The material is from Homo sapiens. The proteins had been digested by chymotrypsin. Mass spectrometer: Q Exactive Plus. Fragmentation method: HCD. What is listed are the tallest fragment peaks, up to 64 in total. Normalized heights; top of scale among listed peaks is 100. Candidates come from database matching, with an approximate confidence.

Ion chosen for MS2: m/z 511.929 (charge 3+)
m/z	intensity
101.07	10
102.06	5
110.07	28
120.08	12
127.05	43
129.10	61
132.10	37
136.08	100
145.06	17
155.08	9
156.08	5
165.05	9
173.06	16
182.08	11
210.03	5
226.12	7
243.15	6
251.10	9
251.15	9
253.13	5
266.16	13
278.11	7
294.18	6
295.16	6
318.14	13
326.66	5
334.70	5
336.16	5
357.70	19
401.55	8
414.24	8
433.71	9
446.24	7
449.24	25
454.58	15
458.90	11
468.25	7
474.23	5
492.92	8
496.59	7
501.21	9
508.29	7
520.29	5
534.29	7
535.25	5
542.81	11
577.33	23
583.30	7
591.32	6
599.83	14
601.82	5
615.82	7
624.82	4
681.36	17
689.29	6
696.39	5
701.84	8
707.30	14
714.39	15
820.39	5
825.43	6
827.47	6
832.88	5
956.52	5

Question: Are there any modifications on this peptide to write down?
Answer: Nope.

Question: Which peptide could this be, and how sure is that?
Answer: GDYNKEIHKPGYL 99%

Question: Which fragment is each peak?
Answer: 102.06 [imm E], 110.07 [imm H], 132.10 [y1], 136.08 [imm Y], 145.06 [a2], 155.08 [int. PG], 173.06 [b2], 243.15 [int. NK], 251.15 [int. IH], 266.16 [int. HK], 278.11 [int. YN], 295.16 [y2], 318.14 [int. PGY], 357.70 [y6^2], 414.24 [y7^2], 446.24 [int. KPGY], 449.24 [y4], 454.58 [y11^3], 492.92 [y12^3], 508.29 [int. KEIH], 535.25 [int. YNKE], 542.81 [y9^2], 577.33 [y5], 591.32 [y10-NH3^2], 599.83 [y10^2], 681.36 [y11^2], 689.29 [b6-H2O], 701.84 [b12^2], 707.30 [b6], 714.39 [y6], 820.39 [b7], 827.47 [y7], 956.52 [y8]